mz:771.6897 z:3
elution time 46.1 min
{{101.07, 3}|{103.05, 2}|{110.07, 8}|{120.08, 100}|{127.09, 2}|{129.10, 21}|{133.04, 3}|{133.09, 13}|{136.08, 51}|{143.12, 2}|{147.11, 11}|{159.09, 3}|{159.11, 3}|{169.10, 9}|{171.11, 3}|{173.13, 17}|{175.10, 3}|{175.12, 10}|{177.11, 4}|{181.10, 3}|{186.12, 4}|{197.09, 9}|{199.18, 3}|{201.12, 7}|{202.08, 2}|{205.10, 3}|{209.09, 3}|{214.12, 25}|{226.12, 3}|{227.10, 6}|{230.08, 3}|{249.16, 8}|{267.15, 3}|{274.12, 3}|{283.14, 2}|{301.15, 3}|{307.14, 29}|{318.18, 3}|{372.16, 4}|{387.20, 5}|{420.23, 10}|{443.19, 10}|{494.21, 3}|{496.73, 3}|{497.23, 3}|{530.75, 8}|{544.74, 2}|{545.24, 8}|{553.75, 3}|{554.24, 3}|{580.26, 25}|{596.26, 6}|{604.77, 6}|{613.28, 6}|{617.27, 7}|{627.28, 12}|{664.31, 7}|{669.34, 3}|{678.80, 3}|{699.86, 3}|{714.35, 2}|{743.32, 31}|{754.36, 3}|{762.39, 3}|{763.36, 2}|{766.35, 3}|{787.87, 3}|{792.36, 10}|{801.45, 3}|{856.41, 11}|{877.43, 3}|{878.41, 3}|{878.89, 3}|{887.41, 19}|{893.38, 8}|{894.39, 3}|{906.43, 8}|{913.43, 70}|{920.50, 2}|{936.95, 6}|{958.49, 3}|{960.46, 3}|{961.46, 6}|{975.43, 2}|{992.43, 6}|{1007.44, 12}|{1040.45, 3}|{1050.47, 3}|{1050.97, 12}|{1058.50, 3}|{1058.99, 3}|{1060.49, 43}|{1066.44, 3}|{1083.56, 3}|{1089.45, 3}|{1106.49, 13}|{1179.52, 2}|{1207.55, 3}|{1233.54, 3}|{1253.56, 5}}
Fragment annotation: {"Imm-F": 120.08, "y(1)-18": 129.10, "Imm-C(cam)": 133.04, "Imm-Y": 136.08, "int(GL-28)": 143.12, "y(1)": 147.11, "int(GL)": 171.11, "a(2)": 186.12, "b(2)-17": 197.09, "int(NS)": 202.08, "int(FG)": 205.10, "b(2)": 214.12, "int(ND)": 230.08, "int(C[Carbamidomethyl]I)": 274.12, "b(3)-18": 283.14, "b(3)": 301.15, "y(2)": 307.14, "int(FGL)": 318.18, "int(SGNK)": 387.20, "y(3)": 420.23, "int(GLYC[Carbamidomethyl])": 494.21, "b(9)^2": 496.73, "b(9)^2+i": 497.23, "y(8)^2": 530.75, "b(10)-18^2": 544.74, "b(10)-17^2": 545.24, "b(10)^2": 553.75, "y(4)": 580.26, "b(11)^2": 627.28, "y(5)": 743.32, "b(7)": 763.36, "y(6)": 856.41, "b(8)": 877.43, "y(7)": 913.43, "b(9)-17": 975.43, "b(9)": 992.43, "y(17)^2": 1050.47, "y(8)": 1060.49, "b(10)-17": 1089.45, "b(10)": 1106.49, "y(9)": 1207.55, "b(11)": 1253.56}
Match: VNSGNKYNDNFFGLYC[Carbamidomethyl]IC[Carbamidomethyl]K
P(correct): 0.99
Chemical formula: C102H149N27O31S2
Precursor mass error: +5.1 ppm
Bonds covered: 14 of 18
Source protein: Putative E3 ubiquitin-protein ligase UBR7 (UBR7, Q8N806)
Position in protein: 120-138
Organism: Homo sapiens
Residues whose order the peaks leave open: V1-N2, G4-Y7

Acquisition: The analysed material came from Homo sapiens. The sample: strain: HEK293T; medium: DMEM with 10% fetal calf serum and 2 mM glutamine; method: Q Exactive, HCD, label-free. The proteins underwent trypsin digestion. Fragmented using HCD.